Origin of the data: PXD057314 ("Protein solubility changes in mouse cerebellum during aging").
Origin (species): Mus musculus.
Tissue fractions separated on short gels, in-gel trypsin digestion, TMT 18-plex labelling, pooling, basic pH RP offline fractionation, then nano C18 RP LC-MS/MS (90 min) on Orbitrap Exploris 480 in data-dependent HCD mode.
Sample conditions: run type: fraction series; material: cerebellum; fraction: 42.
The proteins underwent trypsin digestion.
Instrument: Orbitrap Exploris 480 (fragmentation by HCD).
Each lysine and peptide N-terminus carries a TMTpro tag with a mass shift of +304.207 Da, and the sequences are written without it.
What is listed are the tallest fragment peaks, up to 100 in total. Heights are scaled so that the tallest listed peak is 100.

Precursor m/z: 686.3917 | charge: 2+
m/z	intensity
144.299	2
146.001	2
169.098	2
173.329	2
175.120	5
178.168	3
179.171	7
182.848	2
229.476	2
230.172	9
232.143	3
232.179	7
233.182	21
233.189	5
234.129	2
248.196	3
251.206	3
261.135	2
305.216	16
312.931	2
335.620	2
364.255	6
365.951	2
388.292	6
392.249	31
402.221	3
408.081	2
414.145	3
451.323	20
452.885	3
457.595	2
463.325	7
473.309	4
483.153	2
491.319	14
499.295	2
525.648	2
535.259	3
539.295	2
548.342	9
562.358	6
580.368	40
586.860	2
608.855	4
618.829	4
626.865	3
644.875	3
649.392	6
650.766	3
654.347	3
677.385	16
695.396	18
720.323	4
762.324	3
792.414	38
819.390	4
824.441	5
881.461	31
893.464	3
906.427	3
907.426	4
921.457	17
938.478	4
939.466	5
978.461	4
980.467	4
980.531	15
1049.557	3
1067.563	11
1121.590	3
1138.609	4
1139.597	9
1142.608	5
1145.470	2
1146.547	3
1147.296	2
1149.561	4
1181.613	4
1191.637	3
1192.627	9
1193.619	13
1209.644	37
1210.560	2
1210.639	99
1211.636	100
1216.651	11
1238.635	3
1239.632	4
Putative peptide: SVGEDEK, probability 0.99
Molecular formula: C46[13C]14H100N10[15N]4O21
Mass error: +10.9 ppm
Backbone bonds with an ion: 6 of 6
Stretches of unproven order: none
Annotation: 451.323 = y1+, 580.368 = y2+, 695.396 = y3+, 824.441 = y4+, 881.461 = y5+, 980.531 = y6+, 392.249 = b1+, 491.319 = b2+, 548.342 = b3+, 677.385 = b4+, 792.414 = b5+, 921.457 = b6+, 562.358 = y2-H2O+, 473.309 = b2-H2O+, 364.255 = a1+, 463.325 = a2+, 649.392 = a4+, 893.464 = a6+, 305.216 = cleaved tag